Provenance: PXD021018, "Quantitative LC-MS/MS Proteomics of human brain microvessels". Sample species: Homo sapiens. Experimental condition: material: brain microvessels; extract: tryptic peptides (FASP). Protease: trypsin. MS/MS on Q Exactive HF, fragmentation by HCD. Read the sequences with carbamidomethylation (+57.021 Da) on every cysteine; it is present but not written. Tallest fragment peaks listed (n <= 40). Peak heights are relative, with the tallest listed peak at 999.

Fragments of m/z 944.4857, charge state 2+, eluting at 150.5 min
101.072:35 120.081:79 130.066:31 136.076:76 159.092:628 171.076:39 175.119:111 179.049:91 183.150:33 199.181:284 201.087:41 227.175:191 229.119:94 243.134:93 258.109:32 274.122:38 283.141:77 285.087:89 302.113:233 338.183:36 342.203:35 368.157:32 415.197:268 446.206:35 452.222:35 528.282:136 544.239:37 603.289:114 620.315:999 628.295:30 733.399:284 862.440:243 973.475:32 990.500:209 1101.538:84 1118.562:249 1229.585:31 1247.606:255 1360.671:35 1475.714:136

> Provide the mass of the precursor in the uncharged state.
Evaluating 2 × (m/z − 1.00728) gives 1886.957 Da.

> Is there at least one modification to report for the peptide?
No, none to report.

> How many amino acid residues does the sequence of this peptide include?
It has 15 residues.

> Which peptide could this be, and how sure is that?
- LLWDLEQQELPANYR, probability 99%

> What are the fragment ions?
mz,ion
175.119,y1
338.183,y2
452.222,y3
620.315,y5
733.399,y6
862.440,y7
990.500,y8
1118.562,y9
1247.606,y10
1475.714,y12
227.175,b2
528.282,b4
603.289,y5-NH3
973.475,y8-NH3
1101.538,y9-NH3
1229.585,y10-H2O
199.181,a2
229.119,int. DL
243.134,int. LE
258.109,int. EQ
283.141,int. PAN
302.113,int. WD
415.197,int. LWD
446.206,int. PANY
544.239,int. WDLE
101.072,imm Q
136.076,imm Y
159.092,imm W

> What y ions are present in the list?
y1, y2, y3, y5, y6, y7, y8, y9, y10 and y12.

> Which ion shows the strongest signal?
The signal at m/z 620.315 is annotated y5: the last 5 residues (PANYR), charge 1+.

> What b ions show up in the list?
b2 and b4.

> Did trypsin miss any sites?
No.